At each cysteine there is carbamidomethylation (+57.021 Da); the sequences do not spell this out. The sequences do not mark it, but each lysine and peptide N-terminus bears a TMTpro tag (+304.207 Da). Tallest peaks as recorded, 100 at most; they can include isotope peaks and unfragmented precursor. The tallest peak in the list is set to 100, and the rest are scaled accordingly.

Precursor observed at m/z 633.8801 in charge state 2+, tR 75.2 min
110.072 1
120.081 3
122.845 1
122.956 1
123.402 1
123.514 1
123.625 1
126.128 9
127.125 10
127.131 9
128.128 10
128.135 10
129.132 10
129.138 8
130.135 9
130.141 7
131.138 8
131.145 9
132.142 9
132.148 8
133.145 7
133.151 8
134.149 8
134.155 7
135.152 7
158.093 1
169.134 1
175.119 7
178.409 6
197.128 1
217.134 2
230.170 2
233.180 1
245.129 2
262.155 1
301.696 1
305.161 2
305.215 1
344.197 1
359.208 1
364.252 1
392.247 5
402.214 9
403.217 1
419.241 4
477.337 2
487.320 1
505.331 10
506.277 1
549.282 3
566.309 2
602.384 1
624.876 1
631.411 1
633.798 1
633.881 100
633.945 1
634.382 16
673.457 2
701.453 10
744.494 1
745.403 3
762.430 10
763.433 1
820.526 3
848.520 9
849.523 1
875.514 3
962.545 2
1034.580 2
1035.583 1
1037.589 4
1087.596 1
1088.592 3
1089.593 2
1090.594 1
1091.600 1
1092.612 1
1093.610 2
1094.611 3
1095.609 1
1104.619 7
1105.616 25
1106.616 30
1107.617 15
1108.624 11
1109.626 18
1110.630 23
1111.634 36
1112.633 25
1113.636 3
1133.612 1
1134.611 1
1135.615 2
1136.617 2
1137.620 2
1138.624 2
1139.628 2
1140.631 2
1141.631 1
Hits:
1. SLPVFPFR (prob. 99%)
PTMs: only the fixed ones; Formula: C56[13C]7H96N12[15N]2O13; Monoisotopic mass: 1265.7457 Da; Precursor error: -0.0 ppm; Share of listed intensity explained: 58%; Bond coverage: 6 of 7; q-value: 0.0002; From protein: Pre-mRNA-splicing factor ATP-dependent RNA helicase DHX16 (DHX16, O60231); Species: Homo sapiens; Precursor neutral mass: 1265.746 Da
Fragment matches: 175.12 (y1), 419.24 (y3), 566.31 (y4), 762.43 (y6), 875.51 (y7), 392.25 (b1), 505.33 (b2), 602.38 (b3), 701.45 (b4), 848.52 (b5), 158.09 (y1-NH3), 305.16 (y2-NH3), 402.21 (y3-NH3), 549.28 (y4-NH3), 745.40 (y6-NH3), 487.32 (b2-H2O), 364.25 (a1), 477.34 (a2), 673.46 (a4), 820.53 (a5), 624.88 (precursor-H2O++), 633.88 (precursor++), 344.20 (internal PVF), 120.08 (Imm-F), 305.22 (whole tag), 126.13 (reporter), 127.13 (reporter), 127.13 (reporter), 128.13 (reporter), 128.14 (reporter), 129.13 (reporter), 129.14 (reporter), 130.14 (reporter), 130.14 (reporter), 131.14 (reporter), 131.15 (reporter), 132.14 (reporter), 132.15 (reporter), 133.15 (reporter), 133.15 (reporter), 134.15 (reporter), 134.16 (reporter), 135.15 (reporter), 403.22 (y3-NH3 M+1), 634.38 (precursor++ M+1), 763.43 (y6 M+1), 849.52 (b5 M+1)

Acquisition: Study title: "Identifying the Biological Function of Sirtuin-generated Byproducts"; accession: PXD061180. The sample analysed here came from Homo sapiens. Recorded for this sample: strain: HCT116; material: cell lysate; extract: soluble fraction after 48-58 °C heat gradient; multiplexed treatments: water control, O-acetyl-ADP-ribose, ADP-ribose, nicotinamide, NAD, AMP (1 mM each). Digestion of the proteins employed trypsin. Run on Orbitrap Fusion Lumos, fragmented with HCD.